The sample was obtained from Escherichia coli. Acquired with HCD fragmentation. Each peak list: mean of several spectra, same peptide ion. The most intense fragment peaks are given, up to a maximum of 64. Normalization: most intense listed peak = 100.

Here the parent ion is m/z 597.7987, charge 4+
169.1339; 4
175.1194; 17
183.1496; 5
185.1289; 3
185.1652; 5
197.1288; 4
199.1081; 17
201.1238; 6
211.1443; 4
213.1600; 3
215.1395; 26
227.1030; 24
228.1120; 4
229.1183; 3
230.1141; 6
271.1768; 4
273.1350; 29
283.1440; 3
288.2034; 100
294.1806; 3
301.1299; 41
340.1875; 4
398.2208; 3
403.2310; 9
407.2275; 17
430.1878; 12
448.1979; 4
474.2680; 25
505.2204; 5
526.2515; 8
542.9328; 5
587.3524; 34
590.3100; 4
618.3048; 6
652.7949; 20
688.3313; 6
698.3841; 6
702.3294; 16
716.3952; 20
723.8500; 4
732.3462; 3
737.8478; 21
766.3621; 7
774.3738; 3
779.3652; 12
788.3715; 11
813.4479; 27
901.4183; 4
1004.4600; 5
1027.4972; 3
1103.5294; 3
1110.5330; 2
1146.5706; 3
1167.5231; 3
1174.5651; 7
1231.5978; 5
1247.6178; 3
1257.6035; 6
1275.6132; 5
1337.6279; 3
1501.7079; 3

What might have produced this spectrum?
HYFGINWDRDVATPEIADIR (confidence 0.99)

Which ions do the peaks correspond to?
175.1194,y1
185.1289,IA internal
199.1081,TP internal
201.1238,DI-CO internal
227.1030,PE internal
229.1183,DI internal
271.1768,y2-NH3
273.1350,a2
288.2034,y2
294.1806,y5^2
301.1299,b2
340.1875,PEI internal
398.2208,y7-H2O^2
403.2310,y3
407.2275,y7^2
430.1878,b3-H2O
448.1979,b3
474.2680,y4
505.2204,b4
526.2515,PEIAD internal
587.3524,y5
590.3100,a5
618.3048,b5
652.7949,b10^2
698.3841,y6-H2O
702.3294,b11^2
716.3952,y6
732.3462,b6
737.8478,b12^2
779.3652,b13-H2O^2
788.3715,b13^2
813.4479,y7
901.4183,b15^2